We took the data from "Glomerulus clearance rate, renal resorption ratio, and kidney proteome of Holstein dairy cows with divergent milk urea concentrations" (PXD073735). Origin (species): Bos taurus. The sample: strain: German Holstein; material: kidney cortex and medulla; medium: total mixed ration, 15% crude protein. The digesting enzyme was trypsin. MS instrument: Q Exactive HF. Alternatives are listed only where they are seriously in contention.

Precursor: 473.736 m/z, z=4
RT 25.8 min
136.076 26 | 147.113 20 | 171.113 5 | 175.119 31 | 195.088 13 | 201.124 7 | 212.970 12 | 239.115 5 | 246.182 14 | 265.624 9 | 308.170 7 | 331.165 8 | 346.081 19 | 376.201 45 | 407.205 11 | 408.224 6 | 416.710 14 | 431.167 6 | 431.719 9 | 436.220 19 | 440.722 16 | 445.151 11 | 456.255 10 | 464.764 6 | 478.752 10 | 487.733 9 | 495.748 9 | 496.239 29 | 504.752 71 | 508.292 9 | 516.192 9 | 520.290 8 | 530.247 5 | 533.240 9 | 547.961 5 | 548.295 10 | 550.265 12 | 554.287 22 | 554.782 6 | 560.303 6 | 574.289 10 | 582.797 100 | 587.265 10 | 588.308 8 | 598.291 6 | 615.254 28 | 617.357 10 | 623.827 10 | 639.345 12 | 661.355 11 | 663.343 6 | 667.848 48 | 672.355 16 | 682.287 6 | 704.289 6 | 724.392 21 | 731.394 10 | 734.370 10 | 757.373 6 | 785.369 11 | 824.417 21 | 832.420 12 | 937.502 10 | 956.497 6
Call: VC(triox)GHLGLGVQEPHRGER
Estimated confidence: probable, 85%
PTMs: trioxidation on C2 | Calculated mass: 1890.9119 Da | Measured neutral mass: 1890.915 Da
Ions assigned: y10++ 582.797; y8++ 504.752; y12++ 667.848; y6++ 376.201; y1 175.119; y8-NH3++ 496.239; b6 615.254; y9++ 554.287; y13++ 724.392; int C(triox)GH 346.081; y7++ 440.722; int GH 195.088; y11++ 639.345; b4 445.151; b8 785.369; y10-NH3++ 574.289; y6-NH3 734.370; a6 587.265; y15+++ M+1 548.295; y8-H2O++ 495.748; y7-H2O++ 431.719; int GHL 308.170; b14-H2O++ 757.373; y16+++ 598.291; y15+++ 547.961; int LG 171.113